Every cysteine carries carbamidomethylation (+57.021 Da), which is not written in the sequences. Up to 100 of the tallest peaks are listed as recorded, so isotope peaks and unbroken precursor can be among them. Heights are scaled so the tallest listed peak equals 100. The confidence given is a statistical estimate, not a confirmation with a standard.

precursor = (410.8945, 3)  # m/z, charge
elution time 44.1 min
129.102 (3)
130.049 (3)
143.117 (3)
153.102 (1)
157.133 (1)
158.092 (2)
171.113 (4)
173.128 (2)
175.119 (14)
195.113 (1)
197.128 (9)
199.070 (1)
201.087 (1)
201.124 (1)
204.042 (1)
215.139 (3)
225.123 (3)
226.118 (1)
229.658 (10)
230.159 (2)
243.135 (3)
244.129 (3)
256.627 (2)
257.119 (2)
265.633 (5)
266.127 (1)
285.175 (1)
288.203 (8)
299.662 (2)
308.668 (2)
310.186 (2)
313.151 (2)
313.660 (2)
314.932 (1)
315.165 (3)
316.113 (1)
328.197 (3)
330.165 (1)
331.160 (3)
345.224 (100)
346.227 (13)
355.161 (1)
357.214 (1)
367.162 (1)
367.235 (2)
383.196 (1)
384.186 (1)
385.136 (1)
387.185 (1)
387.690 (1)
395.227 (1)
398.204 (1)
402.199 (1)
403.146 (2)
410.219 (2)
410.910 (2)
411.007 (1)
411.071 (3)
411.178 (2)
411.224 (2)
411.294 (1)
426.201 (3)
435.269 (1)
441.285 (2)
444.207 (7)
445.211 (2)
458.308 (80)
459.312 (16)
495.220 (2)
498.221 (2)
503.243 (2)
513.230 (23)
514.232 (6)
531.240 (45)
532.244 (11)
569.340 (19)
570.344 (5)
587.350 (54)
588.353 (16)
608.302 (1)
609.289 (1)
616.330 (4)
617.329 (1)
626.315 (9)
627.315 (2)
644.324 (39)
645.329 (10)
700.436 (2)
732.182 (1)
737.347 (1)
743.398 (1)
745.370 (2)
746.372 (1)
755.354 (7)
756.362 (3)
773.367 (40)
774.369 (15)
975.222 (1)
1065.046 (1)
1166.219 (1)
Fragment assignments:
  175.119 y1 +R
  288.203 y2 +I
  345.224 y3 +G
  458.308 y4 +I
  229.658 y4(2+)
  587.350 y5 +E
  700.436 y6 +L
  244.129 b2 +KD
  315.165 b3 +A
  444.207 b4 +E
  531.240 b5 +S
  266.127 b5(2+)
  644.324 b6 +L
  773.367 b7 +E
  387.185 b7(2+)
  158.092 y1-NH3
  328.197 y3-NH3
  441.285 y4-NH3
  569.340 y5-H2O
  285.175 y5-H2O(2+)
  226.118 b2-H2O
  426.201 b4-H2O
  513.230 b5-H2O
  257.119 b5-H2O(2+)
  626.315 b6-H2O
  313.660 b6-H2O(2+)
  755.354 b7-H2O
  503.243 a5
  616.330 a6
  745.370 a7
  143.117 IG-CO internal
  171.113 IG internal
  173.128 SL-CO internal
  201.087 AE internal
  201.124 SL internal
  215.139 LE-CO internal
  225.123 LE-H2O internal
  243.135 LE internal
  316.113 DAE internal
  330.165 ESL internal
  403.146 DAES internal
  230.159 y4(2+) M+1
  346.227 y3 M+1
  445.211 b4 M+1
  459.312 y4 M+1
  514.232 b5-H2O M+1
  532.244 b5 M+1
  570.344 y5-H2O M+1
  588.353 y5 M+1
  617.329 a6 M+1
  627.315 b6-H2O M+1
  645.329 b6 M+1
  746.372 a7 M+1
  756.362 b7-H2O M+1
  774.369 b7 M+1
First choice: KDAESLEIGIR
Estimated probability: 0.99
Modifications: none; Formula: C52H91N15O19; Monoisotopic mass: 1229.6616 Da; Explained intensity: 89%; Bond coverage: 9 of 10; Source protein: Pre-mRNA-splicing factor brr2 (brr2, Q9UT24); Protein positions: 98-108; Organism: Schizosaccharomyces pombe; Observed mass: 1229.662 Da; Order not fixed by the main ion series: K1-D2

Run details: This sample is of Schizosaccharomyces pombe origin. Experimental condition: strain: h- cwf28-TAP::KanMX4; genotype: Cwf28 C-terminally TAP-tagged; material: tandem affinity purification eluate from cells; treatment: bait: Cwf28-TAP; medium: YE + 5S, 32 °C; extract: tandem affinity purification, tryptic digest. Enzyme: trypsin. The spectra come from LTQ Orbitrap Elite, and fragmentation was by HCD.